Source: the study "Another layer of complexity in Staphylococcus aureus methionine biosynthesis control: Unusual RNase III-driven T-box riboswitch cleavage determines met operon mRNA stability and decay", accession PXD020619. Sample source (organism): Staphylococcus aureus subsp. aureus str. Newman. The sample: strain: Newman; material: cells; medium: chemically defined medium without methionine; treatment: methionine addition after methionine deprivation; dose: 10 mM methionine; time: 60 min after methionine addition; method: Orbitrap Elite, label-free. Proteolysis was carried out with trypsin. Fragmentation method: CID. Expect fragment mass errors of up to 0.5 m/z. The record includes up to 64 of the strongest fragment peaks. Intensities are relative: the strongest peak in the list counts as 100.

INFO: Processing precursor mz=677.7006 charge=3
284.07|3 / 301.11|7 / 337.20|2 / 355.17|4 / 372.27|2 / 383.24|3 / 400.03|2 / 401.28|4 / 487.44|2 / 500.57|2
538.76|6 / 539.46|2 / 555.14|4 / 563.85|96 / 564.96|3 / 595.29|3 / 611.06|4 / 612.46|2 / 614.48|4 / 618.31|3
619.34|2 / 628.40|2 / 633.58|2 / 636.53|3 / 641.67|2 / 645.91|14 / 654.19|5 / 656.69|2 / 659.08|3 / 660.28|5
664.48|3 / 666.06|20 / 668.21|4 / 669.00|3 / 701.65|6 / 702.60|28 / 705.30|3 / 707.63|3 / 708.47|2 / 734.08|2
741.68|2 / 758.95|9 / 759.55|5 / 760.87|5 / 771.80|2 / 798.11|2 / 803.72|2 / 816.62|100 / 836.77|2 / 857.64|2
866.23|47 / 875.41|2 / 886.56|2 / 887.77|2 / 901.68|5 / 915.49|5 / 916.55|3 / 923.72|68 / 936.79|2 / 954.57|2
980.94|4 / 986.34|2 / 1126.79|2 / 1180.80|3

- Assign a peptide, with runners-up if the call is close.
  - ANDVDILTIGQYLQPSRK | 99%

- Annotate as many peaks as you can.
  284.07 → b3-NH3+
301.11 → b3+
487.44 → y4+
595.29 → y10++
628.40 → b6+
645.91 → y11++
702.60 → y12++
758.95 → y13++
816.62 → y14++
866.23 → y15++
923.72 → y16++

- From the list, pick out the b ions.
  b3 and b6.